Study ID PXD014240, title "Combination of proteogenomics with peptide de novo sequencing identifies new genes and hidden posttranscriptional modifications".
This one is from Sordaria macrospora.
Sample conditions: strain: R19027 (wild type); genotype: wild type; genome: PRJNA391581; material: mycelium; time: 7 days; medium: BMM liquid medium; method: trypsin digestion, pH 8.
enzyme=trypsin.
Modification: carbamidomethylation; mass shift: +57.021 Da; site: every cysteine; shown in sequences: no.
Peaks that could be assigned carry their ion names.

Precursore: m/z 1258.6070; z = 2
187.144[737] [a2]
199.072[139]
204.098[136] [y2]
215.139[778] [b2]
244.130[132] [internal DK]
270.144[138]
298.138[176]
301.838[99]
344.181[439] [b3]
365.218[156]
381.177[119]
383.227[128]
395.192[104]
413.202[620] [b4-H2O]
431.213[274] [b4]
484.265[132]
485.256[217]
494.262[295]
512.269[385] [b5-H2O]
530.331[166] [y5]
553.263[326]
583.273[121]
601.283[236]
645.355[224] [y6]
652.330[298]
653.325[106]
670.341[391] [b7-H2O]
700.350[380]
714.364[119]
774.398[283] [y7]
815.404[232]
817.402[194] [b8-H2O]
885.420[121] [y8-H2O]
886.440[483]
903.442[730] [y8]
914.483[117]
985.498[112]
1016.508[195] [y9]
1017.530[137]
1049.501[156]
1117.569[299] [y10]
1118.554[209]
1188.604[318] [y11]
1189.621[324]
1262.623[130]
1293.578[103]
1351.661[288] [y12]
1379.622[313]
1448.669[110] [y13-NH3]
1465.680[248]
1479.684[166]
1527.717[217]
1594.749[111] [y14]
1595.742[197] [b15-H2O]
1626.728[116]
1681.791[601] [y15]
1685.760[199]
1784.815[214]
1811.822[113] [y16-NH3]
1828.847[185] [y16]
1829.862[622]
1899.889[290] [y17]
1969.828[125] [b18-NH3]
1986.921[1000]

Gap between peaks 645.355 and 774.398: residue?
Peak-to-peak difference 129.043; matches glutamate (E), residue mass 129.043.

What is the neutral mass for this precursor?
Neutral mass = 2 × (m/z − 1.00728) = 2515.199 Da.

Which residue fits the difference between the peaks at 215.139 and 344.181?
The two peaks differ by 129.042; this matches glutamate (E), residue mass 129.043.

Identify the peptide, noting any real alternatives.
TLESVSAFSENYATIEEDKVVNA
Estimated confidence: very high

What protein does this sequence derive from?
Proteinase inhibitor, propeptide (SMACR_02308, A0A8S8ZTN0), residues 71 to 93.

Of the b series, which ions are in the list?
b2, b3 and b4.

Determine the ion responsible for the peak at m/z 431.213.
The ion b4 gives the peak at m/z 431.213; it corresponds to the first 4 residues (TLES), charge 1+.

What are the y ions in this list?
y2, y5, y6, y7, y8, y9, y10, y11, y12, y14, y15, y16 and y17.